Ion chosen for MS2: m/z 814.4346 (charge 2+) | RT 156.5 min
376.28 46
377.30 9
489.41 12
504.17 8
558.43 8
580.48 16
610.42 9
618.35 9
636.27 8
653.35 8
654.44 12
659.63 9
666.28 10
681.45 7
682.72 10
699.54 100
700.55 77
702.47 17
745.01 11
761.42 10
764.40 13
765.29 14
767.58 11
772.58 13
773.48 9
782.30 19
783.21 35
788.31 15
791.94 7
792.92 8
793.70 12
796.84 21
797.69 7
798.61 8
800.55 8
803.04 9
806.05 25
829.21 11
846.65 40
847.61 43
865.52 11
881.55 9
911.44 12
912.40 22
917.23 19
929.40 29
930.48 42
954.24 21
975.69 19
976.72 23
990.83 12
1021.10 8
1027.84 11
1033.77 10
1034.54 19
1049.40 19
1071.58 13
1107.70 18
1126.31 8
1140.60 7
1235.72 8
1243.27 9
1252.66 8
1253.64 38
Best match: TYEQMEFPLLK[TMT6plex]
Match confidence: 99%
Could also be: nothing close
Modified residues: a TMT 6/10/11-plex tag on K11 | Intensity explained: 34% | Backbone bonds with an ion: 5 of 10 | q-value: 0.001 | From protein: Activity-dependent neuroprotector homeobox protein (ADNP, Q9H2P0) | Location: 718-728 | Neutral mass: 1626.855 Da | Order taken from the database: T1-M5, P8-L9
Interpreted peaks: 376.28 = y1, 489.41 = y2, 699.54 = y4, 846.65 = y5, 975.69 = y6, 653.35 = b5, 782.30 = b6, 929.40 = b7, 1252.66 = b10, 681.45 = y4-H2O, 504.17 = b4-H2O, 636.27 = b5-NH3, 765.29 = b6-NH3, 911.44 = b7-H2O, 912.40 = b7-NH3, 764.40 = b6-H2O or y10 2+, 377.30 = y1 iso1

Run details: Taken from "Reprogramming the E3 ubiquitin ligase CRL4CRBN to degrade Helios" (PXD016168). Species sampled: Homo sapiens. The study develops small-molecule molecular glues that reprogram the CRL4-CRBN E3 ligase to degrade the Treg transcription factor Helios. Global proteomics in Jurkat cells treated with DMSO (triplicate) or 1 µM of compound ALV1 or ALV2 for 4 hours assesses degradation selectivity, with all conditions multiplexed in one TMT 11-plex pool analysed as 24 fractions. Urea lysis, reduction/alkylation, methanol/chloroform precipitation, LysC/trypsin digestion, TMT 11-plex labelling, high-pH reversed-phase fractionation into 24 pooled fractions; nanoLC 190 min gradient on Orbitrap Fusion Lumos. Proteolysis: trypsin. Measured on Orbitrap Fusion Lumos (CID). Low-resolution MS/MS; allow 0.5 m/z on fragment masses.